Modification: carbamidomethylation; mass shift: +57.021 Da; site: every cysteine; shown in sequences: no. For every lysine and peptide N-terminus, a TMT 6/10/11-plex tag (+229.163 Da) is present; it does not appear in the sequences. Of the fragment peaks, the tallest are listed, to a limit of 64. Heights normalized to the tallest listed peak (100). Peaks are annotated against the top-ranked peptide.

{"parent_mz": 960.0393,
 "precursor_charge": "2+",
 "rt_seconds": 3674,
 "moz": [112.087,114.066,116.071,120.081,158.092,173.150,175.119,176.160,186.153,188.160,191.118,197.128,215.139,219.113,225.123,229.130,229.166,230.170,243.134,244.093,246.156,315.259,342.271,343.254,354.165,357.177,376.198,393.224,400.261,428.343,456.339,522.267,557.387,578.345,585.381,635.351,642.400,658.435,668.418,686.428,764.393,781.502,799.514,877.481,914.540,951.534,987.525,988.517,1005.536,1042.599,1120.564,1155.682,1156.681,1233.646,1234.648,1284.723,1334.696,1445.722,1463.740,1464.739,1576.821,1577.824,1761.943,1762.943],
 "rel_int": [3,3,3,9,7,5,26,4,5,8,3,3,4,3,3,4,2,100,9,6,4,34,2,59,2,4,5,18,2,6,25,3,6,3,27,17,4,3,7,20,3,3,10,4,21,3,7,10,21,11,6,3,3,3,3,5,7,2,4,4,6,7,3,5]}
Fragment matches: 175.119: y1; 246.156: y2; 393.224: y3; 522.267: y4; 635.351: y5; 764.393: y6; 877.481: y7; 1005.536: y8; 1120.564: y9; 1233.646: y10; 1334.696: y11; 1463.740: y12; 1576.821: y13; 343.254: b1; 456.339: b2; 585.381: b3; 686.428: b4; 799.514: b5; 914.540: b6; 1042.599: b7; 1155.682: b8; 1284.723: b9; 158.092: y1-NH3; 229.130: y2-NH3; 376.198: y3-NH3; 987.525: y8-H2O; 988.517: y8-NH3; 1445.722: y12-H2O; 668.418: b4-H2O; 781.502: b5-H2O; 315.259: a1; 428.343: a2; 557.387: a3; 658.435: a4; 191.118: internal-FA-CO; 197.128: internal-TI-H2O; 215.139: internal-TI; 219.113: internal-FA; 225.123: internal-LE-H2O; 243.134: internal-LE; 244.093: internal-DQ; 357.177: internal-IDQ; 112.087: Imm-R-NH3; 120.081: Imm-F; 230.170: cleaved tag; 1156.681: b8+i; 1234.648: y10+i; 1464.739: y12+i; 1577.824: y13+i
Assignment: LLETIDQLQ[Deamidated]LEFAR, 99%
Calculated monoisotopic mass: 1918.0614 Da | Mass error: +1.4 ppm | Share of listed intensity explained: 91% | Bonds covered: 13 of 13 | Taxon: Mus musculus

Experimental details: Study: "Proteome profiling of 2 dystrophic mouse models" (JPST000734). Species: Mus musculus. The proteins had been digested by trypsin. Instrument: Q Exactive; fragmentation: HCD.